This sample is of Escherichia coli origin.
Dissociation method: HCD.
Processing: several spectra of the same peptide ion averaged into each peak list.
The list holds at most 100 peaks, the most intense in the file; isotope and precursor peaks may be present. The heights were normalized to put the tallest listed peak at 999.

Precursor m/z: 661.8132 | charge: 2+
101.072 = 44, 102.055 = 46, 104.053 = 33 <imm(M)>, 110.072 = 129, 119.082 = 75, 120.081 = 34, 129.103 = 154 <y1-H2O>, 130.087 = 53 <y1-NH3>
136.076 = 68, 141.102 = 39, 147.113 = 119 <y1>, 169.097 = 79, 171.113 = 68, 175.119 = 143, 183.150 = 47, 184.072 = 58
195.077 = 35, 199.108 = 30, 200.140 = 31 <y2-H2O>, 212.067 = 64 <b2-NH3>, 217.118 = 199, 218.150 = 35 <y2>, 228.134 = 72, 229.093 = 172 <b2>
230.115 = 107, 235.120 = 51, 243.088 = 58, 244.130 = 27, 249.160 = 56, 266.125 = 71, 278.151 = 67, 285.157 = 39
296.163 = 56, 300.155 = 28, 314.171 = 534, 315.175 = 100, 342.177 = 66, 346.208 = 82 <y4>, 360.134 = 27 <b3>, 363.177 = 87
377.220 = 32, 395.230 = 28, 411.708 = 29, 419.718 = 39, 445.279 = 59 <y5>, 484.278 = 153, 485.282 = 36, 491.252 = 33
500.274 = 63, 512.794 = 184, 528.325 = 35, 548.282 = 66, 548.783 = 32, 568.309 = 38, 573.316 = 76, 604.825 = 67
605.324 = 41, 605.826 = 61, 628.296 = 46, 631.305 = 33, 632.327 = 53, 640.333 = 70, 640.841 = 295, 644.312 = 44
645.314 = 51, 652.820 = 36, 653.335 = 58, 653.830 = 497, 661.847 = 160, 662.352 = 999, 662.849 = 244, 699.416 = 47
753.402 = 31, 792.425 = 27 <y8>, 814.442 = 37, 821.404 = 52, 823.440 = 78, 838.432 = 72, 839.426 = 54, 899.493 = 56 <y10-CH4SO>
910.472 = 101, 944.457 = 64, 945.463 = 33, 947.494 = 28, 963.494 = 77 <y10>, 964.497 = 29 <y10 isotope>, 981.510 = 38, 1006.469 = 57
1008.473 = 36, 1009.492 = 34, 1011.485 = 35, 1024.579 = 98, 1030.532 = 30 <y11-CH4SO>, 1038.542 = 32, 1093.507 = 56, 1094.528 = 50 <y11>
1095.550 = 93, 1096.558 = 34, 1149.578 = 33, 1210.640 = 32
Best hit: NNMGNSLM[Oxidation]VGAAK
Estimated confidence: 90%
Elemental formula: C52H91N17O19S2; Calculated monoisotopic mass: 1321.6119 Da; Bond coverage: 7 of 12